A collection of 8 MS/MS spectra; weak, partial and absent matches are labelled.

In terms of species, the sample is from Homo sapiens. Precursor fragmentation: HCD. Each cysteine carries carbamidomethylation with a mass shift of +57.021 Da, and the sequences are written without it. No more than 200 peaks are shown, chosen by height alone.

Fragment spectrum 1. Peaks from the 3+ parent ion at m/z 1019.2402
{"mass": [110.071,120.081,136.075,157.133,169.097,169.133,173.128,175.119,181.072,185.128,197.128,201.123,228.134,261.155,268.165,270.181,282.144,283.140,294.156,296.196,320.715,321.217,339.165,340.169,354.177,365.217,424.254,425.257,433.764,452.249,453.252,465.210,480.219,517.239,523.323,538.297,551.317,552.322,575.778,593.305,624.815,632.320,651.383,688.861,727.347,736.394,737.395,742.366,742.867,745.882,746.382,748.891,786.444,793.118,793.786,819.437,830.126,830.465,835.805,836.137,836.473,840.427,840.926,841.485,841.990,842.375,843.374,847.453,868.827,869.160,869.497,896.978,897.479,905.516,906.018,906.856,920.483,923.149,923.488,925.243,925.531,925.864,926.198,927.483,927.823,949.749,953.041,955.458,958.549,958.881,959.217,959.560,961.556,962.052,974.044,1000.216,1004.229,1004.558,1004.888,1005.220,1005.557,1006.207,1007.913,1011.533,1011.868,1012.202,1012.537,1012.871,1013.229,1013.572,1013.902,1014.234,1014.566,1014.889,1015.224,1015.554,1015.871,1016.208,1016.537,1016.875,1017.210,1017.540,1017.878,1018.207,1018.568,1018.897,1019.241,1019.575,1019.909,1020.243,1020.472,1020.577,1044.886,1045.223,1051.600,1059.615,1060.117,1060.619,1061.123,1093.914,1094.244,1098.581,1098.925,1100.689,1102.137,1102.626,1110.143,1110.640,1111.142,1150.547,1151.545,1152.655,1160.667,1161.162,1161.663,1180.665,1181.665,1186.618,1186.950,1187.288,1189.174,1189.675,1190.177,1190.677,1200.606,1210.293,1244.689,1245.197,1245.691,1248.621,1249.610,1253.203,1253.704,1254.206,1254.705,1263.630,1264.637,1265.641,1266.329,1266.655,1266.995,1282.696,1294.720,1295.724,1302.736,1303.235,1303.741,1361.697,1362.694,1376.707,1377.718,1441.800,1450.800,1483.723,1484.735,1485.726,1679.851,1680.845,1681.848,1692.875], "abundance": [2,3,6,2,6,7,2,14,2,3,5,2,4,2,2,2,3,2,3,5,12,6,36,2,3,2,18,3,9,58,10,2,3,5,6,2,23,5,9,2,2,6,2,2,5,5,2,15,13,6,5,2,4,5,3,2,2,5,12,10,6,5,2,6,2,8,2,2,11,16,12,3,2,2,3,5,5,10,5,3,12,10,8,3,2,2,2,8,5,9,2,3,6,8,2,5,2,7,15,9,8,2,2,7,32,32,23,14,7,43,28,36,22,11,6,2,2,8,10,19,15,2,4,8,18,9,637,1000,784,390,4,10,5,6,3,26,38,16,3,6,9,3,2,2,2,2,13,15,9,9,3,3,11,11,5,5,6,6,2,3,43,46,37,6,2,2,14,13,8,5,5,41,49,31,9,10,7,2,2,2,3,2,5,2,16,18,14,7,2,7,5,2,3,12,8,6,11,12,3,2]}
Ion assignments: 120.081 = F immonium, 169.133 = int. PV-CO, 175.119 = y1, 197.128 = int. PV, 228.134 = int. VQ, 270.181 = int. VGL, 282.144 = b3, 320.715 = y5 2+, 321.217 = y5 2+ isotope, 339.165 = b4, 340.169 = b4 isotope, 424.254 = a5, 425.257 = a5 isotope, 433.764 = y7 2+, 452.249 = b5, 453.252 = b5 isotope, 523.323 = a6, 551.317 = b6, 552.322 = b6 isotope, 736.394 = b8, 737.395 = b8 isotope, 819.437 = b9-H2O, 920.483 = b10-H2O, 925.531 = y26 3+, 925.864 = y26 3+ isotope, 926.198 = y26 3+ 2nd isotope, 953.041 = y17-NH3 2+, 958.549 = y27 3+, 958.881 = y27 3+ isotope, 959.217 = y27 3+ 2nd isotope, 961.556 = y17 2+, 962.052 = y17 2+ isotope, 1013.229 = precursor-H2O 3+, 1013.572 = precursor-NH3 3+, 1013.902 = precursor-NH3 3+ isotope, 1014.234 = precursor-NH3 3+ 2nd isotope, 1014.566 = precursor-NH3 3+ 3rd isotope, 1019.241 = precursor 3+, 1019.575 = precursor 3+ isotope, 1019.909 = precursor 3+ 2nd isotope, 1020.243 = precursor 3+ 3rd isotope, 1059.615 = y19 2+, 1060.117 = y19 2+ isotope, 1060.619 = y19 2+ 2nd isotope, 1061.123 = y19 2+ 3rd isotope, 1110.143 = y20 2+, 1110.640 = y20 2+ isotope, 1111.142 = y20 2+ 2nd isotope, 1152.655 = y9-NH3, 1160.667 = y21 2+, 1161.162 = y21 2+ isotope, 1161.663 = y21 2+ 2nd isotope, 1180.665 = y22-NH3 2+, 1189.174 = y22 2+, 1189.675 = y22 2+ isotope, 1190.177 = y22 2+ 2nd isotope, 1190.677 = y22 2+ 3rd isotope, 1244.689 = y23-NH3 2+, 1245.197 = y23-NH3 2+ isotope, 1245.691 = y23-NH3 2+ 2nd isotope, 1253.203 = y23 2+, 1253.704 = y23 2+ isotope, 1254.206 = y23 2+ 2nd isotope, 1254.705 = y23 2+ 3rd isotope, 1302.736 = y24 2+, 1303.235 = y24 2+ isotope, 1303.741 = y24 2+ 2nd isotope
Match: [Gln->pyro-Glu]-QAVGLVQGTTPVLQGLNGAVFRPEVPLRR
Match confidence: 90%
Molecular formula: C137H227N41O38; Protein match: D-3-phosphoglycerate dehydrogenase (PHGDH, O43175); Neutral mass: 3054.699 Da; Order not fixed by the main ion series: Q1-A2, P11-V12, L13-R22, P23-E24, V25-R28

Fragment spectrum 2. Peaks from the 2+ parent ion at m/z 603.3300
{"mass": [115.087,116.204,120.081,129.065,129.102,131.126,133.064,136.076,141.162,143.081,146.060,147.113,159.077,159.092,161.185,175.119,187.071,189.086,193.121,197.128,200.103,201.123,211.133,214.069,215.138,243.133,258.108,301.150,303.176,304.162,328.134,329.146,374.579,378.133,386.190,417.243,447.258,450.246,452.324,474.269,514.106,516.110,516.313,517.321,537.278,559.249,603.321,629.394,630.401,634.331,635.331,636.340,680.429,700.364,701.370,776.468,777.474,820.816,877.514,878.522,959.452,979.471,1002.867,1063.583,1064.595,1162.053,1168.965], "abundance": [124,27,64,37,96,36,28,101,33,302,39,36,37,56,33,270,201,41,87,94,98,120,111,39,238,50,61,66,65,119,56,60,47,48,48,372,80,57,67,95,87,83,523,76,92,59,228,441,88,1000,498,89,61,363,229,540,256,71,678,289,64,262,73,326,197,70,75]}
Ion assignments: 115.087 = a2, 120.081 = F immonium, 129.065 = int. AG, 143.081 = b2, 159.077 = int. GE-CO, 175.119 = y1, 187.071 = int. GE, 200.103 = b3, 215.138 = int. LE-CO, 243.133 = int. LE, 258.108 = int. AGE, 301.150 = a4, 304.162 = y2, 329.146 = b4, 417.243 = y3, 516.313 = y4, 517.321 = y4 isotope, 559.249 = b6-H2O, 629.394 = y5, 630.401 = y5 isotope, 776.468 = y6, 777.474 = y6 isotope, 877.514 = y7, 878.522 = y7 isotope, 1063.583 = y9, 1064.595 = y9 isotope
Match: AAGETFLVLER
Match confidence: 99%
Molecular formula: C54H88N14O17; Protein match: NCK-interacting protein with SH3 domain (NCKIPSD, Q9NZQ3); Neutral mass: 1204.645 Da; Order not fixed by the main ion series: none

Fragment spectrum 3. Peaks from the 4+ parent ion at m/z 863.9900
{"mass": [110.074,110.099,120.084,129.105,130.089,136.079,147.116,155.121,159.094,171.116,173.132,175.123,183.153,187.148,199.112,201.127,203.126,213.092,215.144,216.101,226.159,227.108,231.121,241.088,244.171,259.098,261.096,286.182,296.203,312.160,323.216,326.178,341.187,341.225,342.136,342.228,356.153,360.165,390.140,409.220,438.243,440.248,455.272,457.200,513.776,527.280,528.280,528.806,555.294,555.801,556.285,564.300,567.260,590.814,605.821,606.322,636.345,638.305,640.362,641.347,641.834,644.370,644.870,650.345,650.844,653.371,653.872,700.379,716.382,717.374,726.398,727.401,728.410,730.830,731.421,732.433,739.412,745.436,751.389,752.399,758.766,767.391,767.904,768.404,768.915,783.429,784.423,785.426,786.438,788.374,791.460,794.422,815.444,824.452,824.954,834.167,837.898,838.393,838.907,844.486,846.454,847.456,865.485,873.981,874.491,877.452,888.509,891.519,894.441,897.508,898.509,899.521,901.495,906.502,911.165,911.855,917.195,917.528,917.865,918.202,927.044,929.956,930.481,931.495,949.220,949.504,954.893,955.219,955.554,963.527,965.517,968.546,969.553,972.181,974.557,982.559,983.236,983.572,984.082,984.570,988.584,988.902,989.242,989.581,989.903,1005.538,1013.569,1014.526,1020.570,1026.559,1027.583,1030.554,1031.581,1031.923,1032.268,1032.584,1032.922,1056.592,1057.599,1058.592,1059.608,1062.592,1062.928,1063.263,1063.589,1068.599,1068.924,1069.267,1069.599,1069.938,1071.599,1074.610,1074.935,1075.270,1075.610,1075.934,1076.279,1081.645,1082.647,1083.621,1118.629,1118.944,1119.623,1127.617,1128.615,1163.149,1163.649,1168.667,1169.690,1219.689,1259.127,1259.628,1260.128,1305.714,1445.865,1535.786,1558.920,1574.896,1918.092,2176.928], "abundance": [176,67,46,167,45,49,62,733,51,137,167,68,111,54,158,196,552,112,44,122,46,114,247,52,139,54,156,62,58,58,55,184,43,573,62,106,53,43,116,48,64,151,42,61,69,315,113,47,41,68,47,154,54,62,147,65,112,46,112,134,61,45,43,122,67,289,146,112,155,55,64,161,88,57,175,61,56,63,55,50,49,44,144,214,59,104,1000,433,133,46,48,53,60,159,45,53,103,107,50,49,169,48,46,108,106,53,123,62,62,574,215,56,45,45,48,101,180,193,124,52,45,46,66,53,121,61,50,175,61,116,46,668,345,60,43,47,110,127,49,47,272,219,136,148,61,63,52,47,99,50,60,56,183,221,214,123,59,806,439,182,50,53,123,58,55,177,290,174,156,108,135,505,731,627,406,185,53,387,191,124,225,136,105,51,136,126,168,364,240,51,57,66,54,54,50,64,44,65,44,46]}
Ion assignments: 110.074 = H immonium, 175.123 = y1, 440.248 = y9-H2O 2+, 527.280 = y5, 528.280 = y5 isotope, 640.362 = y6, 653.371 = y13 2+, 653.872 = y13 2+ isotope, 727.401 = y7, 728.410 = y7 isotope, 739.412 = y22 3+, 745.436 = b14-NH3 2+, 767.391 = y8-NH3, 767.904 = y16 2+, 768.404 = y16 2+ isotope, 784.423 = y8, 785.426 = y8 isotope, 791.460 = b23 3+, 815.444 = y17-H2O 2+, 824.452 = y17 2+, 824.954 = y17 2+ isotope, 873.981 = y18 2+, 897.508 = y9, 898.509 = y9 isotope, 965.517 = y20-NH3 2+, 968.546 = y10, 969.553 = y10 isotope, 1030.554 = y21 2+, 1074.610 = b21 2+, 1081.645 = y11, 1082.647 = y11 isotope, 1128.615 = y23-NH3 2+, 1168.667 = y12, 1305.714 = y13
Match: [Acetyl]-LAGKVAEVKKNGRISLVLGGDHSLAIGSISGHAR
Match confidence: 60%
Next best: anything else (prob. 40%)
Neutral mass: 3451.931 Da

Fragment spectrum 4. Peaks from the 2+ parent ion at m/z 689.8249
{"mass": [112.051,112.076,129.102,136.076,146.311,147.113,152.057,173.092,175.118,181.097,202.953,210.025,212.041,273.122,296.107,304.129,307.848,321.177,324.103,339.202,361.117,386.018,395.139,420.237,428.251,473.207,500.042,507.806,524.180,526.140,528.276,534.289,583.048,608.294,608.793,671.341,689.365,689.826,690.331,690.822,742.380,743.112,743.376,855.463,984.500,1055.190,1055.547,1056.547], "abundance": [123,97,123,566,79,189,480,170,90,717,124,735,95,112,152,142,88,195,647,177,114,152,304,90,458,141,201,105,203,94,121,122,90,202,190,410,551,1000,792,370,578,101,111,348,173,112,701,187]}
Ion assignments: 129.102 = y1-H2O, 136.076 = Y immonium, 147.113 = y1, 296.107 = a2, 321.177 = y3, 324.103 = b2, 361.117 = int. CAE, 395.139 = b3, 420.237 = y4, 524.180 = b4, 528.276 = y10 2+, 534.289 = y5, 608.294 = y11 2+, 608.793 = y11 2+ isotope, 671.341 = y6, 689.826 = precursor 2+, 690.331 = precursor 2+ isotope, 742.380 = y7, 855.463 = y8, 984.500 = y9, 1055.547 = y10, 1056.547 = y10 isotope
Match: YCAEIAHNVSSK
Match confidence: 99%
Molecular formula: C58H91N17O20S; Protein match: Large ribosomal subunit protein eL32 (RPL32, P62910); Neutral mass: 1377.635 Da; Order not fixed by the main ion series: none

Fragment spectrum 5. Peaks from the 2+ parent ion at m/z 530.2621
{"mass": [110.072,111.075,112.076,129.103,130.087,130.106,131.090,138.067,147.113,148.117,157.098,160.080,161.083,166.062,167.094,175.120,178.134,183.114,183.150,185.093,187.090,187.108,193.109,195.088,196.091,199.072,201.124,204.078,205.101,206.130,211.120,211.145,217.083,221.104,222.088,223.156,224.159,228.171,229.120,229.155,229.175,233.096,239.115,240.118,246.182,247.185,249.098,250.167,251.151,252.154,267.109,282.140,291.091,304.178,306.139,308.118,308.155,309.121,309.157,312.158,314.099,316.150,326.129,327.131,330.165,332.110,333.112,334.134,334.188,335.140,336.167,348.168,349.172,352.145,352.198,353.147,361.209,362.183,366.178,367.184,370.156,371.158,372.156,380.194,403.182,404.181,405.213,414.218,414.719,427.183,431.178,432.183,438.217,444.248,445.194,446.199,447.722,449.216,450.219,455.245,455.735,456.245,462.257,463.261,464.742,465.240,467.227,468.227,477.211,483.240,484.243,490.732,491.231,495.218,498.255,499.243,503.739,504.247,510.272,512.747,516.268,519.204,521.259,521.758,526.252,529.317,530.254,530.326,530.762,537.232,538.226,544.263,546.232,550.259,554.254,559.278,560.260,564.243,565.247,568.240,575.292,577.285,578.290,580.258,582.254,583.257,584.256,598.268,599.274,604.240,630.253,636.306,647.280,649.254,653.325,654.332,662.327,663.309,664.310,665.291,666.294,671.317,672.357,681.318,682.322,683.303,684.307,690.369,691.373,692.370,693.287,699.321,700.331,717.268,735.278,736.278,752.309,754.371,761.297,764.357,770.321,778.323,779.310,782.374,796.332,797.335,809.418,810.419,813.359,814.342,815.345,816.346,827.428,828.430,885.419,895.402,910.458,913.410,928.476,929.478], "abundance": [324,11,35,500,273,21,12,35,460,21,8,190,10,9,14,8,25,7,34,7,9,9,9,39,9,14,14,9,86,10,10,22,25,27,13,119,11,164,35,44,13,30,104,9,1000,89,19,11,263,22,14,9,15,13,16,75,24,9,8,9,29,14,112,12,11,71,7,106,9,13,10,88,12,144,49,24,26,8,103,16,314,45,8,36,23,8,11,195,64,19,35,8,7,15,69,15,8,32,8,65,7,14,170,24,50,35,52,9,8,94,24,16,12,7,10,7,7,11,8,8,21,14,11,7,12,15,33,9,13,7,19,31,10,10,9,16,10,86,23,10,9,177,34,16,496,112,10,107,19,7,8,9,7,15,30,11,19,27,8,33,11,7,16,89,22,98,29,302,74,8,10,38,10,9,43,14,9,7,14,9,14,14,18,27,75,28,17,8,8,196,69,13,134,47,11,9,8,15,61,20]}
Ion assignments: 110.072 = H immonium, 111.075 = H immonium isotope, 129.103 = y1-H2O, 130.087 = y1-NH3, 130.106 = y1-H2O isotope, 131.090 = y1-NH3 isotope, 147.113 = y1, 148.117 = y1 isotope, 199.072 = int. DT-H2O, 201.124 = int. LD-CO, 205.101 = a2, 211.120 = int. TH-CO, 217.083 = int. DT, 221.104 = int. TH-H2O, 223.156 = int. HL-CO, 224.159 = int. HL-CO isotope, 228.171 = y2-H2O, 229.120 = int. LD, 229.155 = y2-NH3, 229.175 = y2-H2O isotope, 233.096 = b2, 239.115 = int. TH, 240.118 = int. TH isotope, 246.182 = y2, 247.185 = y2 isotope, 251.151 = int. HL, 252.154 = int. HL isotope, 312.158 = int. LDT-H2O, 314.099 = int. DTD-H2O, 316.150 = int. TDV, 330.165 = int. LDT, 332.110 = int. DTD, 333.112 = int. DTD isotope, 334.188 = int. THL-H2O, 352.145 = b3-H2O, 352.198 = int. THL, 353.147 = b3-H2O isotope, 361.209 = y3, 366.178 = int. HLD, 367.184 = int. HLD isotope, 370.156 = b3, 371.158 = b3 isotope, 405.213 = y7-H2O 2+, 414.218 = y7 2+, 414.719 = y7 2+ isotope, 431.178 = int. DTDV, 432.183 = int. DTDV isotope, 444.248 = y4-H2O, 445.194 = int. LDTD, 446.199 = int. LDTD isotope, 455.245 = a4, 455.735 = y8-H2O 2+, 456.245 = a4 isotope, 462.257 = y4, 463.261 = y4 isotope, 464.742 = y8 2+, 465.240 = y8 2+ isotope, 467.227 = int. THLD, 468.227 = int. THLD isotope, 483.240 = b4, 484.243 = b4 isotope, 521.259 = precursor-H2O 2+, 521.758 = precursor-H2O 2+ isotope, 559.278 = y5-H2O, 560.260 = y5-NH3, 577.285 = y5, 578.290 = y5 isotope, 580.258 = b5-H2O, 598.268 = b5, 599.274 = b5 isotope, 671.317 = a6, 672.357 = y6-H2O, 690.369 = y6, 691.373 = y6 isotope, 692.370 = y6 2nd isotope, 699.321 = b6, 796.332 = b7-H2O, 797.335 = b7-H2O isotope, 809.418 = y7-H2O, 810.419 = y7-H2O isotope, 814.342 = b7, 815.345 = b7 isotope, 816.346 = b7 2nd isotope, 827.428 = y7, 828.430 = y7 isotope, 885.419 = a8, 895.402 = b8-H2O, 910.458 = y8-H2O, 913.410 = b8, 928.476 = y8, 929.478 = y8 isotope
Match: MTHLDTDVK
Match confidence: 99%
Molecular formula: C44H74N12O16S; Protein match: Chaperone Ric-8A (RIC8A, Q9NPQ8); Neutral mass: 1058.510 Da; Order not fixed by the main ion series: none

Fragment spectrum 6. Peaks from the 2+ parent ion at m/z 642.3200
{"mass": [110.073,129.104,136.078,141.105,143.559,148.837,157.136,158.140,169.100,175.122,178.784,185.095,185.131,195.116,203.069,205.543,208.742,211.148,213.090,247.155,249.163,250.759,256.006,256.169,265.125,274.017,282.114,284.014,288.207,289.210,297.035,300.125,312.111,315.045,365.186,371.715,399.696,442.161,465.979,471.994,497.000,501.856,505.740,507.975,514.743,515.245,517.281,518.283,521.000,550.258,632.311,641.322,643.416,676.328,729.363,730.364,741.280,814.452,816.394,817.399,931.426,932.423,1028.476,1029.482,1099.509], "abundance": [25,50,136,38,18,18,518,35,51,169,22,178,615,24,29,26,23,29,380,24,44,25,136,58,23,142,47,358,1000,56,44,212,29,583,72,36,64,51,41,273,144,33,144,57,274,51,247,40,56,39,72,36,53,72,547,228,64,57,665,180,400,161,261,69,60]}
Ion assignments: 141.105 = int. AP-CO, 157.136 = a2, 158.140 = a2 isotope, 169.100 = int. AP, 175.122 = y1, 185.095 = int. SP, 185.131 = b2, 203.069 = int. DS, 213.090 = int. PD, 256.169 = b3, 282.114 = int. PDS-H2O, 288.207 = y2, 289.210 = y2 isotope, 300.125 = int. PDS, 365.186 = y6 2+, 399.696 = y7-H2O 2+, 442.161 = int. PDND, 505.740 = y9-H2O 2+, 514.743 = y9 2+, 515.245 = y9 2+ isotope, 517.281 = y4, 518.283 = y4 isotope, 550.258 = y10 2+, 632.311 = y5, 729.363 = y6, 730.364 = y6 isotope, 816.394 = y7, 817.399 = y7 isotope, 931.426 = y8, 932.423 = y8 isotope, 1028.476 = y9, 1029.482 = y9 isotope, 1099.509 = y10
Match: ALAPDSPDNDLR
Match confidence: 99%
Molecular formula: C53H86N16O21; Protein match: Zinc finger FYVE domain-containing protein 9 (ZFYVE9, O95405); Neutral mass: 1282.625 Da; Order not fixed by the main ion series: A1-L2, N9-D10

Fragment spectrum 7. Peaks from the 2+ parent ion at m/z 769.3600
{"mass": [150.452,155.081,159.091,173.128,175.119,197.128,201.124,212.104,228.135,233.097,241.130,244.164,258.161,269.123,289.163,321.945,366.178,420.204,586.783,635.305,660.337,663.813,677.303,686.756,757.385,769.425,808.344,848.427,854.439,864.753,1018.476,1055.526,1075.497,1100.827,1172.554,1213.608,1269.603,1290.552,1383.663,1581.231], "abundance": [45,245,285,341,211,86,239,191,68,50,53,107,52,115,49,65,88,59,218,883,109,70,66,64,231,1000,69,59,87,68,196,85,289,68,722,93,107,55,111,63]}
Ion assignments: 155.081 = b2, 175.119 = y1, 212.104 = b3, 241.130 = a4, 269.123 = b4, 289.163 = y3, 366.178 = b5, 420.204 = y4, 586.783 = y11 2+, 635.305 = y12 2+, 663.813 = y13 2+, 677.303 = y6, 808.344 = y7, 1018.476 = y9, 1075.497 = y10, 1172.554 = y11, 1269.603 = y12, 1383.663 = y14
Match: GPGGPPGPLMEQMGGR
Match confidence: 99%
Molecular formula: C64H104N20O20S2; Protein match: RNA-binding protein EWS (EWSR1, Q01844); Neutral mass: 1536.705 Da; Order not fixed by the main ion series: G1-P2, P8-L9, E11-Q12

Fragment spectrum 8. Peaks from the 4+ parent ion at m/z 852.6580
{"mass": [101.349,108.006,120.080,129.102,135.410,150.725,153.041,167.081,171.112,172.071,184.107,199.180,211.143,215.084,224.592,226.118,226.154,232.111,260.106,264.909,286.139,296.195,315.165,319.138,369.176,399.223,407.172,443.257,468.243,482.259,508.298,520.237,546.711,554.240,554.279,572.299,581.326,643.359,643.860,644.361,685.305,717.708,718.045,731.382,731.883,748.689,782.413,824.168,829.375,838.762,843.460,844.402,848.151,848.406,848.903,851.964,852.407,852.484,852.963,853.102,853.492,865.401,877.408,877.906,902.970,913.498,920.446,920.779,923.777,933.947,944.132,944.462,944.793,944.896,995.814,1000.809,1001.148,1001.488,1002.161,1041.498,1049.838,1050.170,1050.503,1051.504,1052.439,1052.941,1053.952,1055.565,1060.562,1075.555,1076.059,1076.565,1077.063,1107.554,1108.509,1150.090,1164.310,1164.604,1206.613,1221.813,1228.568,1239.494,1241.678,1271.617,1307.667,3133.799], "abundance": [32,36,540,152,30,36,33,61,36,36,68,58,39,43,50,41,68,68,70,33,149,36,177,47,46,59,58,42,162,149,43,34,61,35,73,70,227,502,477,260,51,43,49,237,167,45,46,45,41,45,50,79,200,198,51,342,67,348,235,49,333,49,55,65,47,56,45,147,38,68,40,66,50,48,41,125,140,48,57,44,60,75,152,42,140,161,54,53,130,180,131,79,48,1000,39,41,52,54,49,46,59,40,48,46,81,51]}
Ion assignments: 120.080 = F immonium, 232.111 = a2, 260.106 = b2, 315.165 = y3, 319.138 = int. FGN, 407.172 = b3, 443.257 = y4, 520.237 = int. KFED, 554.279 = y5-H2O, 572.299 = y5, 643.359 = y11 2+, 643.860 = y11 2+ isotope, 644.361 = y11 2+ 2nd isotope, 848.151 = precursor-NH3 4+, 848.406 = precursor-NH3 4+ isotope, 852.407 = precursor 4+, 902.970 = y15 2+, 913.498 = y8, 1000.809 = y26 3+, 1001.148 = y26 3+ isotope, 1001.488 = y26 3+ 2nd isotope, 1049.838 = y27 3+, 1050.170 = y27 3+ isotope, 1050.503 = y27 3+ 2nd isotope, 1052.439 = b18-H2O 2+, 1052.941 = b18-H2O 2+ isotope, 1060.562 = y9, 1075.555 = y18 2+, 1076.059 = y18 2+ isotope, 1076.565 = y18 2+ 2nd isotope, 1077.063 = y18 2+ 3rd isotope, 1239.494 = b11-H2O
Match: QMFGNADMNTFPTFKFEDPKFEVIEKPQA via the M+1 peak
Match confidence: 90%
Molecular formula: C156H228N36O46S2; Protein match: ATP synthase peripheral stalk subunit F6, mitochondrial (ATP5PF, P18859); Neutral mass: 3406.603 Da (M+1 peak); Order not fixed by the main ion series: Q1-M2, G4-F11, P12-F14, K15-D18, P19-K20, E22-I24, P27-A29